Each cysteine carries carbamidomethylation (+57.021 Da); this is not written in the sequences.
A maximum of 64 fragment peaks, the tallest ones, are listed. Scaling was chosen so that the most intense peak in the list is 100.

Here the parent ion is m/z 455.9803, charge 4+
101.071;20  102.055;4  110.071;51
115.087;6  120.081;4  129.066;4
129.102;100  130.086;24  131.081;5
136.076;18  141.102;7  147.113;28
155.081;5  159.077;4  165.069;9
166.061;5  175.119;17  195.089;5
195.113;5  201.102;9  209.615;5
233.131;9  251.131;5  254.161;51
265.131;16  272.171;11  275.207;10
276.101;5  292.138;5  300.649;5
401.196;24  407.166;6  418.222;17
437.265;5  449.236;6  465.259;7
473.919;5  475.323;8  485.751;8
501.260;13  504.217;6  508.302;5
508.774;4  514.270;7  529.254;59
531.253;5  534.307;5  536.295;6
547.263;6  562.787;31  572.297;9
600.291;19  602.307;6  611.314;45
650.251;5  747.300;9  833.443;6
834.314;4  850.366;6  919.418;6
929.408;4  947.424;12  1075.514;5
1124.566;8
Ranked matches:
  RPM[Oxidation]QAPPGHDQDSLKK [confident, 99%]
Mods: oxidation on M3
Molecular formula: C76H125N25O25S
Cleavages seen: 9 of 15
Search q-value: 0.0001
Precursor neutral mass: 1819.892 Da
Order not fixed by the main ion series: R1-P2, P7-G8, H9-D12, S13-L14
Peak identities:
mz,ion
101.071,Imm-Q
110.071,Imm-H
129.102,y1-H2O
130.086,y1-NH3
147.113,y1
155.081,internal PG
195.089,internal GH
195.113,internal PP
201.102,b3 2+
254.161,b2
265.131,b4 2+
275.207,y2
276.101,internal M[Oxidation]Q
292.138,b5-NH3 2+
300.649,b5 2+
401.196,b3
407.166,internal PGHD
465.259,b4-CH4SO
475.323,y4
485.751,y8 2+
501.260,a4
504.217,internal PPGHD
529.254,b4
536.295,b5-CH4SO
562.787,y10 2+
572.297,a5
600.291,b5
602.307,y11-H2O 2+
611.314,y11 2+
650.251,internal PGHDQD
1124.566,y10

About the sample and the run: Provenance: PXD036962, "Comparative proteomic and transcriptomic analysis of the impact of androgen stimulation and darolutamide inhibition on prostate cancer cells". Sample species: Homo sapiens. The sample: strain: VCaP; material: prostate cancer cell line. Cleaved with trypsin. Fragmentation was carried out by HCD, with Q Exactive Plus as the instrument.